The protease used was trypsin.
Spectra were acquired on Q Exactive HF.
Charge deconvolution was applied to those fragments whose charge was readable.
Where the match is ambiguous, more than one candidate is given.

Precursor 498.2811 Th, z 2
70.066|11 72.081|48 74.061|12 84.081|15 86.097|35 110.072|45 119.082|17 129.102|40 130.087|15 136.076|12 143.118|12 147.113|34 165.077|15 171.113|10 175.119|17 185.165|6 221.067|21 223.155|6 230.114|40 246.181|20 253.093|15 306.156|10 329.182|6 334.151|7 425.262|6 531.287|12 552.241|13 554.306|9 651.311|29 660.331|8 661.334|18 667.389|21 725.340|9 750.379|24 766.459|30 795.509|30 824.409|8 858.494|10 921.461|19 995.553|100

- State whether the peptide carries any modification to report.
  No reportable modification.

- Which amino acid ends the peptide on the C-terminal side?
  The residue is lysine (K).

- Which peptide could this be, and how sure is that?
  HDEGLVVVK
How sure: confident, 99%

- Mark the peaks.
    72.081 immonium V
  84.081 immonium K-NH3
  86.097 immonium L/I
  110.072 immonium H
  129.102 y1-H2O
  130.087 y1-NH3
  147.113 y1
  246.181 y2
  253.093 b2
  552.241 b5
  651.311 b6
  750.379 b7
  858.494 y8
  995.553 prec